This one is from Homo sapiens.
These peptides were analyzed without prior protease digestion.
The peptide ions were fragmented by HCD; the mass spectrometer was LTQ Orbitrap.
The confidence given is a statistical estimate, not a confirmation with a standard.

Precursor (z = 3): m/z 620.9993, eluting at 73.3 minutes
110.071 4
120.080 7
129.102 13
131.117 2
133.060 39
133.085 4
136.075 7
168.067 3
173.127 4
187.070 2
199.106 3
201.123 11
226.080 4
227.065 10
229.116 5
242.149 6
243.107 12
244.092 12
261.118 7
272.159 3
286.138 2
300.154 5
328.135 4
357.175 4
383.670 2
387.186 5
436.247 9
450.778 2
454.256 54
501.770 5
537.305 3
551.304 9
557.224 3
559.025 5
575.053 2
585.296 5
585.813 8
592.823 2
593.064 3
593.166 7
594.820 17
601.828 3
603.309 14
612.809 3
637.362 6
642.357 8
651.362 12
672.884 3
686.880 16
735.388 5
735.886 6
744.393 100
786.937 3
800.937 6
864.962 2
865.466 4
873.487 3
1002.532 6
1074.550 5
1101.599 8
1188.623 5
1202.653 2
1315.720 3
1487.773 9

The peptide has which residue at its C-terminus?
Asparagine, N.

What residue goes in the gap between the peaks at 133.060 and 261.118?
The residue matching the gap of 128.058 is glutamine (Q), residue mass 128.059.

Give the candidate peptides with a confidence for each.
- DGLKGRVFEVSLADLQN [very high]

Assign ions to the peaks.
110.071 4 unknown
120.080 7 immonium F
129.102 13 unknown
131.117 2 unknown
133.060 39 y1
133.085 4 unknown
136.075 7 unknown
168.067 3 unknown
173.127 4 int(SL-CO)
187.070 2 int(AD)
199.106 3 b4-NH3++
201.123 11 int(SL)
226.080 4 unknown
227.065 10 unknown
229.116 5 int(EV)
242.149 6 int(LQ)
243.107 12 y2-H2O
244.092 12 y2-NH3
261.118 7 y2
272.159 3 int(SLA)
286.138 2 b3
300.154 5 int(LAD)
328.135 4 unknown
357.175 4 y3-NH3
383.670 2 unknown
387.186 5 int(SLAD)
436.247 9 unknown
450.778 2 unknown
454.256 54 unknown
501.770 5 b9++
537.305 3 unknown
551.304 9 b10++
557.224 3 unknown
559.025 5 unknown
575.053 2 unknown
585.296 5 unknown
585.813 8 b11-H2O++
592.823 2 unknown
593.064 3 unknown
593.166 7 unknown
594.820 17 b11++
601.828 3 unknown
603.309 14 unknown
612.809 3 unknown
637.362 6 unknown
642.357 8 b12-H2O++
651.362 12 b12++
672.884 3 unknown
686.880 16 b13++
735.388 5 b14-H2O++
735.886 6 b14-NH3++
744.393 100 b14++
786.937 3 unknown
800.937 6 b15++
864.962 2 b16++
865.466 4 b16++ isotope
873.487 3 b8
1002.532 6 b9
1074.550 5 unknown
1101.599 8 b10
1188.623 5 b11
1202.653 2 unknown
1315.720 3 unknown
1487.773 9 b14